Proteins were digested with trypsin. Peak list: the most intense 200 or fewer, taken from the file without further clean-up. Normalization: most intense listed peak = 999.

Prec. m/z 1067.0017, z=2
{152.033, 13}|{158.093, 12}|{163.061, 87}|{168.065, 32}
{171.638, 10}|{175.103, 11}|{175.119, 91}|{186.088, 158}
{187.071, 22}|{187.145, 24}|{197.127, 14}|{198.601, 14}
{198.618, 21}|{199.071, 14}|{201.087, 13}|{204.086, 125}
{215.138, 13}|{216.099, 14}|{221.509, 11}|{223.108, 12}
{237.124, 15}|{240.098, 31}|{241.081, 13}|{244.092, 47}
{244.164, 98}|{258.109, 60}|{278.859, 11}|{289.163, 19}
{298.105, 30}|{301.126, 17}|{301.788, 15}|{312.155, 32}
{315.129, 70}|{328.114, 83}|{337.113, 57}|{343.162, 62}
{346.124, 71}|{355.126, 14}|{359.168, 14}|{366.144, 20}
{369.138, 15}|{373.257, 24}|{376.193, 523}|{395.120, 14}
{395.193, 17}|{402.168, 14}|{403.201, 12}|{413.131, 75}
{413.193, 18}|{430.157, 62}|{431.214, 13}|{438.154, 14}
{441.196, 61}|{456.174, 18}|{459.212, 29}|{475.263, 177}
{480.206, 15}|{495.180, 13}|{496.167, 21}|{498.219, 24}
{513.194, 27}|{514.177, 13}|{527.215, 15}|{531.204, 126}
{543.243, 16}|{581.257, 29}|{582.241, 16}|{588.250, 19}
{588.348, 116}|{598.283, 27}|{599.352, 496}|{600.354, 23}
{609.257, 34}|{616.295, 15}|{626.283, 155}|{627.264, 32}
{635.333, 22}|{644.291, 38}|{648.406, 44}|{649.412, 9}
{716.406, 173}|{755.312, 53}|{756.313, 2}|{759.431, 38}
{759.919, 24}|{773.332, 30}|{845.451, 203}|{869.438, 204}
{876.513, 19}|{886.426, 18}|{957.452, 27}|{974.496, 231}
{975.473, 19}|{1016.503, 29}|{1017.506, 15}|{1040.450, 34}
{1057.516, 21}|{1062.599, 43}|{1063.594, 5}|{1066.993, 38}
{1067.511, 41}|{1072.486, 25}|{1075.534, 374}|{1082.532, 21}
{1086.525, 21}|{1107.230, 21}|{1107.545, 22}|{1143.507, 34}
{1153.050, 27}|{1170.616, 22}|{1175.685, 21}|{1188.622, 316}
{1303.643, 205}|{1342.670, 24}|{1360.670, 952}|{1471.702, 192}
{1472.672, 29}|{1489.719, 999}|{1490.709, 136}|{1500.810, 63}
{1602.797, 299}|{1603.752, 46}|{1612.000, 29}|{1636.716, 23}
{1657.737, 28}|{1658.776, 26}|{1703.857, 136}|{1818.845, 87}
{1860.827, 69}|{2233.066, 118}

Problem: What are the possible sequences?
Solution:
- GQEDTIEGDLTEEQLVSNR (near certain)

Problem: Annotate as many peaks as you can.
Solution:
y(13) 1489.719
y(12) 1360.670
y(3) 376.193
y(9) 1075.534
y(10) 1188.622
y(14) 1602.797
y(8) 974.496
y(11) 1303.643
y(7) 845.451
y(13)-H2O 1471.702
y(4) 475.263
y(6) 716.406
b(2) 186.088
b(6)-H2O 626.283
y(15) 1703.857
b(5) 531.204
y(5) 588.348
y(1) 175.119
y(16) 1818.845
internal EDT-H2O 328.114
b(4)-NH3 413.131
internal EDT 346.124
b(3) 315.129
b(4) 430.157
internal QE 258.109
b(7)-H2O 755.312
b(6) 644.291
b(10)-H2O 1040.450
b(6)-NH3 627.264
internal QE-H2O 240.098
b(7) 773.332
b(3)-NH3 298.105
y(13)-NH3 1472.672
internal EDTI 459.212
b(5)-H2O 513.194
y(8)-NH3 957.452
internal TI-CO 187.145
y(12)-H2O 1342.670
internal EG 187.071
y(10)-H2O 1170.616
y(9)-H2O 1057.516
y(2) 289.163
a(6) 616.295
internal TI-H2O 197.127
y(3)-NH3 359.168
b(5)-NH3 514.177
internal TI 215.138
a(2) 158.093
b(7)-H2O M+1 756.313

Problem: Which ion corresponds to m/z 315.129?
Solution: Assignment for m/z 315.129: b(3), i.e. the first 3 residues (GQE), charge 1+.